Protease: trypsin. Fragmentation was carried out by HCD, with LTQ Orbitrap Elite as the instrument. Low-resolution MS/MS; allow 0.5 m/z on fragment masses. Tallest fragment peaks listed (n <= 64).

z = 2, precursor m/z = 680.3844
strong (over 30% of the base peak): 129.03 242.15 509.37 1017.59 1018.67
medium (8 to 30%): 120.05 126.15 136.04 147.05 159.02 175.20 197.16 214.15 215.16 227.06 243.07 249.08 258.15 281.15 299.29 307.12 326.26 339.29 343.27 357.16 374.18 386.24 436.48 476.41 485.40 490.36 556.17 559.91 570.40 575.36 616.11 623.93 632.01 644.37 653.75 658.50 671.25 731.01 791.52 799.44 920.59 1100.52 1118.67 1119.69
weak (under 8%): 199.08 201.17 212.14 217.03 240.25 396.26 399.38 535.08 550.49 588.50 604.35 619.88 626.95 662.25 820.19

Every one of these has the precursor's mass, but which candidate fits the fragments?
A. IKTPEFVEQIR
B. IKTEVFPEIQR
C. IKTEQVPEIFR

IKTPEFVEQIR, listed as A.

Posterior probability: 0.99
What each peak is:
175.20,y_1
644.37,y_5
791.52,y_6
396.26,y_6++
920.59,y_7
1017.59,y_8
509.37,y_8++
1118.67,y_9
559.91,y_9++
623.93,y_10++
242.15,b_2
343.27,b_3
326.26,b_3-NH3
214.15,a_2
120.05,imm F
1018.67,y_8 iso1
1119.69,y_9 iso1